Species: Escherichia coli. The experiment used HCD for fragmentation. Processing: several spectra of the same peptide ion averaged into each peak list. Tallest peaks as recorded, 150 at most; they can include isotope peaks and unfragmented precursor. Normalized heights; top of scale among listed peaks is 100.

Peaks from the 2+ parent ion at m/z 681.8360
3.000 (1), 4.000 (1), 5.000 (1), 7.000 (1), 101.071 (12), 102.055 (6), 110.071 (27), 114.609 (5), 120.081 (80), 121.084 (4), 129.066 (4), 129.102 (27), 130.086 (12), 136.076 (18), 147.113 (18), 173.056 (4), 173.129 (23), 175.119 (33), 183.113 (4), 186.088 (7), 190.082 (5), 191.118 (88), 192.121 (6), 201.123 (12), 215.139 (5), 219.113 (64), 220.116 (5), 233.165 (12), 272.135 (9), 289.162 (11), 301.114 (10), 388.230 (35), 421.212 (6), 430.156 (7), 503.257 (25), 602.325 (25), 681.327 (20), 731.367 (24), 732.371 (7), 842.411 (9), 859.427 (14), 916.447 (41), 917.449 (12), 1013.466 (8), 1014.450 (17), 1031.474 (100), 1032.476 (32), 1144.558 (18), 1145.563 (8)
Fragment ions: 175.119 = y1 +R; 289.162 = y2 +N; 388.230 = y3 +V; 503.257 = y4 +D; 602.325 = y5 +V; 731.367 = y6 +E; 859.427 = y7 +Q; 916.447 = y8 +G; 1031.474 = y9 +N[+0.9840]; 1144.558 = y10 +I; 219.113 = b2 +AF; 272.135 = y2-NH3; 421.212 = y7-H2O++; 1013.466 = y9-H2O; 1014.450 = y9-NH3; 842.411 = b8-H2O; 191.118 = a2; 173.056 = internal N[+0.9840]G; 186.088 = internal GQ; 301.114 = internal N[+0.9840]GQ; 430.156 = internal N[+0.9840]GQE; 101.071 = imm Q; 102.055 = imm E; 120.081 = imm F; 121.084 = imm F iso1; 192.121 = a2 iso1; 220.116 = b2 iso1; 732.371 = y6 iso1; 917.449 = y8 iso1; 1032.476 = y9 iso1; 1145.563 = y10 iso1
Ranking:
1. AFIN[+0.9840]GQEVDVNR: very strong, 99%
Modified residues: deamidation on N4
Chemical formula: C58H91N17O21
Intensity explained: 79%
Cleavages seen: 10 of 11
Source protein: Probable L,D-transpeptidase ErfK/SrfK (erfK, P39176)
Organism: Escherichia coli
Order not shown by the fragments: A1-F2